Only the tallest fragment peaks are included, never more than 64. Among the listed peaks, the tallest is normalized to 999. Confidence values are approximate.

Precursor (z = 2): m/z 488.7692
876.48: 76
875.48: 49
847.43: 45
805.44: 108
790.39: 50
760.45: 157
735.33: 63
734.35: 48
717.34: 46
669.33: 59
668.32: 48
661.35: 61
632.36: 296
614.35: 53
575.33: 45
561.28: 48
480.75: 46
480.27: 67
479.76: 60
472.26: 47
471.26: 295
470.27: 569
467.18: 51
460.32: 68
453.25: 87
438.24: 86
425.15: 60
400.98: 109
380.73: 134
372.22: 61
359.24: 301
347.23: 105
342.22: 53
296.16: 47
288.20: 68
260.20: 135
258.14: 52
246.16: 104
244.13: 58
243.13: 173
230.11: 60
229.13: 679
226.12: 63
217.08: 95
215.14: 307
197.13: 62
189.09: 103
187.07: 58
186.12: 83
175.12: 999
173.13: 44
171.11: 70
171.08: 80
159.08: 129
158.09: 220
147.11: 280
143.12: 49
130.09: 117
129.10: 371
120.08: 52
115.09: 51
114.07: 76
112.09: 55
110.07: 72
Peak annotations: y1 at 147.11, y2 at 260.20, y3 at 347.23, y4 at 460.32, y6 at 632.36, y7 at 760.45, y7++ at 380.73, y8 at 875.48, y8++ at 438.24, b2 at 217.08, b7 at 717.34, y1-H2O at 129.10, y1-NH3 at 130.09, y6-H2O at 614.35, y7-NH3++ at 372.22, a2 at 189.09, precursor-H2O++ at 479.76, precursor-H2O++ isotope at 480.27
Sequence: TDKGDLSLK (high)
Intensity explained: 28% | Backbone bonds with an ion: 7 of 8 | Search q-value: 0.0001 | Species: Bos taurus | Precursor neutral mass: 975.524 Da

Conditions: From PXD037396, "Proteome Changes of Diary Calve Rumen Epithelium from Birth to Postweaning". The sample derives from Bos taurus. Conditions of this sample: strain: Holstein; material: rumen epithelium. Digestion protease: trypsin. These are HCD spectra acquired on Q Exactive HF.